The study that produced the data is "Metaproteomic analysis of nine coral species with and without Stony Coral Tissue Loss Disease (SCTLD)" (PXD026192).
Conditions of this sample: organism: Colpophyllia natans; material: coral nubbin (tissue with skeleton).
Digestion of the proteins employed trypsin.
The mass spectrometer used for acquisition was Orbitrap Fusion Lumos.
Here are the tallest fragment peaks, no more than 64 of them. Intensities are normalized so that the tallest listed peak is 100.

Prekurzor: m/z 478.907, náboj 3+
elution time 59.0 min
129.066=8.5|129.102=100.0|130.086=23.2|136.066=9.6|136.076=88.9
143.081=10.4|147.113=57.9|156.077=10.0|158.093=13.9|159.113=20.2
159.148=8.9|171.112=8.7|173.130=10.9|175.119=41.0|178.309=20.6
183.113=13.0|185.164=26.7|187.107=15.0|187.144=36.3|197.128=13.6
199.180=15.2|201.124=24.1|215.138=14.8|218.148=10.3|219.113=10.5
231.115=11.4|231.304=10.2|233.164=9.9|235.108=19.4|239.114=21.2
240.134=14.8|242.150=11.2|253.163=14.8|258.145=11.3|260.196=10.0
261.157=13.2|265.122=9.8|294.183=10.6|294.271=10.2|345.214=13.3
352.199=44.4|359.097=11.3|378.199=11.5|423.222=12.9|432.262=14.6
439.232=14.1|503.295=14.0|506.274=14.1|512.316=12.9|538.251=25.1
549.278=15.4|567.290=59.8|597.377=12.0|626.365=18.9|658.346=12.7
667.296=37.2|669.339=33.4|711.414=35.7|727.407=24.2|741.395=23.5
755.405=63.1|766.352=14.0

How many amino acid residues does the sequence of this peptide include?
12 residues.

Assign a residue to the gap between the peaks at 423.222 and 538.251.
Difference 115.029, in line with aspartate (D) (residue mass 115.027).

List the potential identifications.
{"THLPGYVEDFEK": "90%"}

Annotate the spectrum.
- y1-H2O, 129.102
- immonium Y, 136.076
- y1, 147.113
- b3, 352.199
- y5, 667.296
- b6, 669.339
- y4, 538.251
- y1-NH3, 130.086
- b2, 239.114
- b5, 506.274
- y6, 766.352
- y3, 423.222
- y2-H2O, 258.145

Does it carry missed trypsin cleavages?
No site was missed.